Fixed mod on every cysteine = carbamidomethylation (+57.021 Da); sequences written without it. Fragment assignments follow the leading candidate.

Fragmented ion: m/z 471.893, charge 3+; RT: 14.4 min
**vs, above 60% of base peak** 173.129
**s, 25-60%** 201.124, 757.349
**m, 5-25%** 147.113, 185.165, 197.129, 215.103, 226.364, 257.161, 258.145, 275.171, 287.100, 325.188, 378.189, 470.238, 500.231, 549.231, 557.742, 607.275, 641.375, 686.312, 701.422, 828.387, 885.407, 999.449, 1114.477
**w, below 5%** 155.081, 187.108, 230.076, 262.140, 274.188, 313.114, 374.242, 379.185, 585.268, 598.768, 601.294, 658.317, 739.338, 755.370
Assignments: 147.113 (y1+) | 173.129 (a2+) | 187.108 (internal-VD-CO) | 201.124 (b2+) | 215.103 (internal-VD) | 230.076 (internal-DN) | 262.140 (y2+) | 287.100 (internal-DNG) | 470.238 (y4+) | 500.231 (y10++) | 549.231 (y11-NH3++) | 557.742 (y11++) | 585.268 (y5+) | 598.768 (y12-NH3++) | 607.275 (y12++) | 686.312 (y6+) | 739.338 (y7-H2O+) | 757.349 (y7+) | 828.387 (y8+) | 885.407 (y9+) | 999.449 (y10+) | 1114.477 (y11+)
Call: SLVDNGAATDHADK, probability 99%
Explained intensity: 64% | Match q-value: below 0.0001 | Protein match: Protein TANC2 (TANC2, Q9HCD6) | Protein positions: 1151-1164 | Order not shown by the fragments: S1-L2, H11-A12

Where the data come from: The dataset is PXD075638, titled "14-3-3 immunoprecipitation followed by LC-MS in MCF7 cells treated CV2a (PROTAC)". Taxon: Homo sapiens. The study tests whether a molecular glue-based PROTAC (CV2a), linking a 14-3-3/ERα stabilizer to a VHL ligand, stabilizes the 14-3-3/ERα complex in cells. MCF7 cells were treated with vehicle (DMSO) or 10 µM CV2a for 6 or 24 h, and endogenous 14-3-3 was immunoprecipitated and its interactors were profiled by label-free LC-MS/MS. The sample: strain: MCF7; material: cells; extract: pan-14-3-3 immunoprecipitation. The proteins underwent trypsin digestion. Acquisition: HCD on Orbitrap Exploris 480.